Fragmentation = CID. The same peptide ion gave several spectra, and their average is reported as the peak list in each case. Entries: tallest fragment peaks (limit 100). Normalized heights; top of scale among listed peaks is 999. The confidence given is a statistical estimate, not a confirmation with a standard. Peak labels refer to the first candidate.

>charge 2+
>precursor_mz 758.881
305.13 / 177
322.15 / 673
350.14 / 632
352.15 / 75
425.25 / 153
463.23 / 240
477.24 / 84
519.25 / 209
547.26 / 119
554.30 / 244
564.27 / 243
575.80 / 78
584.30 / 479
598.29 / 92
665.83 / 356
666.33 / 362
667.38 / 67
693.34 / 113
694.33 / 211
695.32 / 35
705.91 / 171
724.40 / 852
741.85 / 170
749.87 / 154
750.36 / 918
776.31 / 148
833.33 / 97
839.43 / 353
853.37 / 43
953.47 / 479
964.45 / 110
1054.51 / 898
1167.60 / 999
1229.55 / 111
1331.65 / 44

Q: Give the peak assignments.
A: a2 = 322.15; b2 = 350.14; y3 = 425.25; b3 = 463.23; y8^2 = 477.24; y9-17^2 = 519.25; y4 = 554.30; b4 = 564.27; y10-17^2 = 575.80; y10^2 = 584.30; y11^2 = 665.83; y11^2 13C = 666.33; y5 = 667.38; y6 = 724.40; parent-18^2 = 749.87; parent-17^2 = 750.36; b6-17 = 776.31; b7-17 = 833.33; y7 = 839.43; y8 = 953.47; y9 = 1054.51; y10 = 1167.60; b10 = 1229.55

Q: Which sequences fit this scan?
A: WYLTNDGIEHLR
Assignment confidence: 0.99

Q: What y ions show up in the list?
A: y3, y4, y5, y6, y7, y8, y9, y10 and y11.